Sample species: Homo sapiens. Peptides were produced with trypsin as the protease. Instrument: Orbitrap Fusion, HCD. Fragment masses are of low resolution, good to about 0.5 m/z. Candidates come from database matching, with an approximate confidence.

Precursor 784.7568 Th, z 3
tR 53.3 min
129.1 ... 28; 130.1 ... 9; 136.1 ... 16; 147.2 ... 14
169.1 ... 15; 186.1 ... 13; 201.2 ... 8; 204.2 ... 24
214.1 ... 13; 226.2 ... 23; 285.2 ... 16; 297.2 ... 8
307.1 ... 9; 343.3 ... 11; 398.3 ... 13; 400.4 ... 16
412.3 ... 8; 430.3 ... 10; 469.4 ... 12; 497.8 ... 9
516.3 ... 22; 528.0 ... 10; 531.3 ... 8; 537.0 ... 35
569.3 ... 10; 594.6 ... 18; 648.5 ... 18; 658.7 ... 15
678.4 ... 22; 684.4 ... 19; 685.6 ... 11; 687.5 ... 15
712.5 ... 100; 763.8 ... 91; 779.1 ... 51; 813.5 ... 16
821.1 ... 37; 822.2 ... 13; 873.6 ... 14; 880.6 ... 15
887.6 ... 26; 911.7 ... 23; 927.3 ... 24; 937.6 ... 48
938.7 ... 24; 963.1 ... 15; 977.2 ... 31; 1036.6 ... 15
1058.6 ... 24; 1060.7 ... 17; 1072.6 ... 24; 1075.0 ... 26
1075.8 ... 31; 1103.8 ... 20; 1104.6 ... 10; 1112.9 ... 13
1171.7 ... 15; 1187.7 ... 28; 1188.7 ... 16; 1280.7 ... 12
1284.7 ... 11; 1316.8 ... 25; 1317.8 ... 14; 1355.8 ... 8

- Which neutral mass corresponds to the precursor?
  Applying (m/z − 1.00728) × 3 yields 2351.249 Da.

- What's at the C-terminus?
  It is lysine (K).

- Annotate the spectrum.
  y1 (147.2), y2 (204.2), y4 (400.4), y5 (531.3), y6 (687.5), y8 (887.6), y10 (1072.6), y10^2 (537.0), y11 (1187.7), y11^2 (594.6), y12 (1316.8), y12^2 (658.7), y16^2 (821.1), b4 (516.3), b5^2 (307.1), b6 (712.5), b8 (880.6), b9 (937.6), b9^2 (469.4), b10 (1036.6), b12 (1280.7), b17^2 (911.7), b18^2 (977.2), b20^2 (1075.0), b21^2 (1103.8), a1 or y1-18 (129.1), a6 or b19^3 (684.4), precursor-18^3 (779.1), b9 13C (938.7), y11 13C (1188.7), y12 13C (1317.8)

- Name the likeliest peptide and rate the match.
  RVM[+15.9949]IPVPAGVEDGQTVRMPVGK - 0.99

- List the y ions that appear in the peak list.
  y1, y2, y4, y5, y6, y8, y10, y11, y12 and y16.

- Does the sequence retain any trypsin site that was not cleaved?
  Cleavage did not occur after R1 and R17; the total is 2.